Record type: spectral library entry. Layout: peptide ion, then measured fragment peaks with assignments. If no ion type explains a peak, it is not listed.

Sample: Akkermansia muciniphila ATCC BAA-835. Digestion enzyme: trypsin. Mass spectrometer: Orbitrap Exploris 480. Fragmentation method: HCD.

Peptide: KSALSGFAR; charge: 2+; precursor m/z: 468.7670
101.107	46	a1
175.119	100	y1
198.124	41	b2-18
199.107	24	b2-17
201.123	44	int LS
216.134	52	b2
270.144	21	b3-17
287.172	19	b3
372.260	27	a4
400.253	28	b4
450.244	87	y4
459.760	98	precursor-18^2+
460.255	148	precursor-17^2+
537.277	330	y5
650.361	217	y6
721.399	463	y7
790.419	91	y8-18
808.431	999	y8
Confidence: high, 99%

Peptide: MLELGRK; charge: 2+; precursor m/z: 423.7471
102.056	21	imm E
104.053	309	imm M
129.102	92	y1-18
130.087	14	y1-17
147.114	30	y1
215.139	31	int LE-28
217.137	759	a2
243.134	40	int LE
245.132	175	b2
292.679	64	y5-18^2+
301.684	33	y5^2+
343.209	14	y3-17
358.226	132	y6^2+
360.236	118	y3
374.174	63	b3
415.236	14	precursor-17^2+
473.319	342	y4
584.348	94	y5-18
585.340	43	y5-17
602.361	999	y5
715.446	415	y6
Confidence: high, 99%